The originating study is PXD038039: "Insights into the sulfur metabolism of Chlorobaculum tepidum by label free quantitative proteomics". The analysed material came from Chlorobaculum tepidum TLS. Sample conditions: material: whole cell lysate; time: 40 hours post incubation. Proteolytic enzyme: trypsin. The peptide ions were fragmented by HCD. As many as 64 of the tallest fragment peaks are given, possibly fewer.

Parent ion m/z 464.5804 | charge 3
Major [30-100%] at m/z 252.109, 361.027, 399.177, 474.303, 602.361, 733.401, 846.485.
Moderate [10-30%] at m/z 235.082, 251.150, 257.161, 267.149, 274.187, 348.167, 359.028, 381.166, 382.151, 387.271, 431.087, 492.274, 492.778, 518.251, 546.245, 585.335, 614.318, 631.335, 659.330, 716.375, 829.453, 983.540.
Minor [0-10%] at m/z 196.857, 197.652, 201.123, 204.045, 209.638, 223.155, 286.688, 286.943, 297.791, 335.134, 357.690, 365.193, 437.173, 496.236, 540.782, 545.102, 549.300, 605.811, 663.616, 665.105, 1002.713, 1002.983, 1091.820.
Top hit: FFNHLMQSIVR, probability 0.99
Modified residues: none; Molecular formula: C64H98N18O15S; Monoisotopic mass: 1390.7180 Da; Error: +1.0 ppm; Neutral mass: 1390.719 Da
Annotated peaks: 733.401 [y6+]; 474.303 [y4+]; 602.361 [y5+]; 846.485 [y7+]; 252.109 [int. NH]; 399.177 [int. FNH]; 267.149 [a2+]; 659.330 [b5+]; 274.187 [y2+]; 585.335 [y5-NH3+]; 251.150 [int. HL]; 518.251 [a4+]; 546.245 [b4+]; 829.453 [y7-NH3+]; 387.271 [y3+]; 257.161 [y2-NH3+]; 631.335 [a5+]; 716.375 [y6-NH3+]; 492.274 [y8++]; 614.318 [y10-NH3++]; 983.540 [y8+]; 540.782 [y9-NH3++]; 365.193 [int. NHL]; 496.236 [int. NHLM]; 201.123 [int. SI]; 549.300 [y9++]; 223.155 [int. HL-CO]